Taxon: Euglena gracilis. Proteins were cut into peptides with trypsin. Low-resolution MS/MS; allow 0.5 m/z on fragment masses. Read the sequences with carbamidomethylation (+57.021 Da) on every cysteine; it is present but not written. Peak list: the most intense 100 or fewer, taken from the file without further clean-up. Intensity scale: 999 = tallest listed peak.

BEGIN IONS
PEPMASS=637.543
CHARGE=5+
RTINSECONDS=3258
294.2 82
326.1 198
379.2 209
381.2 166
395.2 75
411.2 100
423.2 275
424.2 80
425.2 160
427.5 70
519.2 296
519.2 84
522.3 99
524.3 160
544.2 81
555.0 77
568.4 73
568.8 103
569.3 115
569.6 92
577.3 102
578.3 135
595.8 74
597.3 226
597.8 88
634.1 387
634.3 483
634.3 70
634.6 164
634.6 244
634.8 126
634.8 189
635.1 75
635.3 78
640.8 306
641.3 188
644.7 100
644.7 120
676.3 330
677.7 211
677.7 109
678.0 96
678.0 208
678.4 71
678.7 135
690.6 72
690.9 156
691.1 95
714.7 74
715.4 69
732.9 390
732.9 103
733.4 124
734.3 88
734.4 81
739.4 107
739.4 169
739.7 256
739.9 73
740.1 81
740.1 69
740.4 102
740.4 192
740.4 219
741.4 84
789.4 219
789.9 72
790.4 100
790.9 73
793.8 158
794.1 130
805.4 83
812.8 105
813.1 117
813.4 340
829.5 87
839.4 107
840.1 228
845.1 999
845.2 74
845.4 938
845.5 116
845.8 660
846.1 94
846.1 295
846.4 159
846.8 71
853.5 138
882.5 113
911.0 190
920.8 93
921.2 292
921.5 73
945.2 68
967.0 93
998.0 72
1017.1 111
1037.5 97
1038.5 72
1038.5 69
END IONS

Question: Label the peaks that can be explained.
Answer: 845.4 is y23^3+, 634.3 is precursor-H2O^5+, 732.9 is y13^2+, 676.3 is y12^2+, 640.8 is y11^2+, 789.4 is y14^2+, 740.4 is y6, 326.1 is b3, 425.2 is b4, 524.3 is y4, 853.5 is y15^2+, 411.2 is y3, 522.3 is b5, 1037.5 is y8, 741.4 is y6 M+1, 805.4 is b8, 740.1 is b14^2+, 1038.5 is y8 M+1

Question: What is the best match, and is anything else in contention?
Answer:
1. EVPVPEPGYGQVLIKIIASGVCHTDLHVR (prob. 0.99)